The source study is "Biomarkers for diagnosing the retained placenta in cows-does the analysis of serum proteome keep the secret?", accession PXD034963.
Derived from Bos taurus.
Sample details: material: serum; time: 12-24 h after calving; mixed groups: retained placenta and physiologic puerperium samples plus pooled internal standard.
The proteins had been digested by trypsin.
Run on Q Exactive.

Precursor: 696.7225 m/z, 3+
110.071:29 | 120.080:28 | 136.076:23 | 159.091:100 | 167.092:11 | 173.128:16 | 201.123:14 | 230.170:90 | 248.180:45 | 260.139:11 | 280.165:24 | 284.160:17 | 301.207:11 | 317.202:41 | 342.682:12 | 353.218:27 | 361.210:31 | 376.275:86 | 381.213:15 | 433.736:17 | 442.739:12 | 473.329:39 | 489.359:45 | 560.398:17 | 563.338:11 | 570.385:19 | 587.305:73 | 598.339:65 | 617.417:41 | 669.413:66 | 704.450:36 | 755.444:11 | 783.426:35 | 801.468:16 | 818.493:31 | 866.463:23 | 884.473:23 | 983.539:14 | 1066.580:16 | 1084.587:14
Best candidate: [+229.1629]-MPEPVTVTWNSGALK[+229.1629] (very strong)
PTMs: a TMT 6/10/11-plex tag on the N-terminus and a TMT 6/10/11-plex tag on K15 | Molecular formula: C89[13C]8H156N20[15N]2O26S | Monoisotopic mass: 2087.1491 Da | Precursor mass error: -1.6 ppm | Explained intensity: 58% | Bond coverage: 12 of 14 | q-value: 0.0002 | Neutral mass: 2087.146 Da | Order not fixed by the main ion series: P2-E3, P4-V5
Fragment matches: [(159.091, "imm. W"), (173.128, "VT-CO internal"), (201.123, "VT internal"), (230.170, "whole tag"), (361.210, "b1"), (376.275, "y1"), (489.359, "y2"), (560.398, "y3"), (587.305, "b3"), (617.417, "y4"), (704.450, "y5"), (783.426, "b5"), (801.468, "y6-NH3"), (818.493, "y6"), (866.463, "b6-H2O"), (884.473, "b6"), (983.539, "b7"), (1066.580, "b8-H2O"), (1084.587, "b8")]